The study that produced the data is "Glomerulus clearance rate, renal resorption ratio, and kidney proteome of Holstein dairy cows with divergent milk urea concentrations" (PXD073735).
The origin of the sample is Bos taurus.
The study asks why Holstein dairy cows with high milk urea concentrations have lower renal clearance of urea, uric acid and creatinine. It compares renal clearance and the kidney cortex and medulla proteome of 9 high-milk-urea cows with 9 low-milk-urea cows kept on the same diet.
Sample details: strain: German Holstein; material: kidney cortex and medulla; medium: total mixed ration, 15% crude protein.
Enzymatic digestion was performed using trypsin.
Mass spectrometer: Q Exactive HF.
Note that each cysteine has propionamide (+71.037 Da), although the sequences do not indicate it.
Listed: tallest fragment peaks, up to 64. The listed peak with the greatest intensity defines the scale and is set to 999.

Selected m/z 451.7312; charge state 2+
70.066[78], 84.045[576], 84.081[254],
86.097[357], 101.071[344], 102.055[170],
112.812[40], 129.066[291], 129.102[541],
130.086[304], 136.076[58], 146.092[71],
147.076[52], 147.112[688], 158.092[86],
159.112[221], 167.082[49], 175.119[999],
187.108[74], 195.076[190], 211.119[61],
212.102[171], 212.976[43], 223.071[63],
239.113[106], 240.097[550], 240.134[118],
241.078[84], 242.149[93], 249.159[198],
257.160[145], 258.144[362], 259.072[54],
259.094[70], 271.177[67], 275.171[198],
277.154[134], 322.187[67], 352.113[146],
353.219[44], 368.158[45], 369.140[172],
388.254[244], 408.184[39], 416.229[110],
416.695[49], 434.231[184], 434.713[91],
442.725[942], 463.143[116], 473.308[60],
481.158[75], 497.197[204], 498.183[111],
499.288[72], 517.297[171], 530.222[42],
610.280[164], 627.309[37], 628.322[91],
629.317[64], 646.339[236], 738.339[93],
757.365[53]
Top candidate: QQEELQK [0.99]
Calculated mass: 901.4505 Da
Explained intensity: 63%
Bonds covered: 5 of 6
Source protein: Solute carrier family 22 member 6 (SLC22A6, Q864Z3)
Position in protein: 530-536
Observed mass: 901.448 Da
Assignments: 84.045 is immonium E-H2O, 84.081 is immonium K-NH3, 86.097 is immonium L/I, 101.071 is a1, 102.055 is immonium E, 129.102 is y1-H2O, 130.086 is y1-NH3, 147.112 is y1, 239.113 is b2-H2O, 240.097 is b2-NH3, 242.149 is LQ internal, 257.160 is y2-H2O, 258.144 is y2-NH3, 259.094 is EE internal, 275.171 is y2, 368.158 is b3-H2O, 369.140 is b3-NH3, 388.254 is y3, 442.725 is p-H2O++, 497.197 is b4-H2O, 498.183 is b4-NH3, 499.288 is y4-H2O, 517.297 is y4, 610.280 is b5-H2O, 629.317 is y5-NH3, 646.339 is y5, 738.339 is b6-H2O, 757.365 is y6-NH3